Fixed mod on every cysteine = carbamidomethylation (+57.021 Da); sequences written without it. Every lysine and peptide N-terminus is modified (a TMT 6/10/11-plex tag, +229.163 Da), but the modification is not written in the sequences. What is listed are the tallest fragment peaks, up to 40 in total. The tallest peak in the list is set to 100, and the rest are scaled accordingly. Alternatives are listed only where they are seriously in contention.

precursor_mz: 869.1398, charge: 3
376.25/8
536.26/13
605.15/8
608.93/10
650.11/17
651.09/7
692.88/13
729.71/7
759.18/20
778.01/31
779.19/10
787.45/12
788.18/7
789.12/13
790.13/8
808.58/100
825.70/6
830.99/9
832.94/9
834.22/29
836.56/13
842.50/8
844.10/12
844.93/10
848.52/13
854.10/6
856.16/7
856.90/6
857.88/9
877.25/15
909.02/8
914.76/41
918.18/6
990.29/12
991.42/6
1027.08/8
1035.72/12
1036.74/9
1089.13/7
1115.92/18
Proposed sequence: FDLPEISNASVNVLVQNCK (prob. 0.99)
Mods: only the fixed ones
Calculated mass: 2604.3987 Da
Precursor mass error: -0.4 ppm
Bonds covered: 10 of 18
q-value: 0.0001
Protein match: Activating molecule in BECN1-regulated autophagy protein 1 (Ambra1, A2AH22)
Position in protein: 871-889
Protein's organism: Mus musculus
Measured neutral mass: 2604.398 Da
Interpreted peaks:
  376.25 y1+
  536.26 y2+
  605.15 b3+
  608.93 b9++
  650.11 y3+
  651.09 y3+ 13C
  692.88 b11-H2O++
  759.18 b12++
  778.01 y4+
  779.19 y4+ 13C
  788.18 y12++
  808.58 b13++
  830.99 b5+ or y13++
  877.25 y5+
  914.76 b15++
  990.29 y6+
  991.42 y6+ 13C
  1035.72 b17++
  1115.92 b18++

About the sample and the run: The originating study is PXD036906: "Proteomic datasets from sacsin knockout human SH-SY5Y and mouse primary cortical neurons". The biological material was derived from Mus musculus. Digestion of the proteins employed trypsin. Acquired with CID fragmentation. Fragment m/z values are accurate only to about 0.5.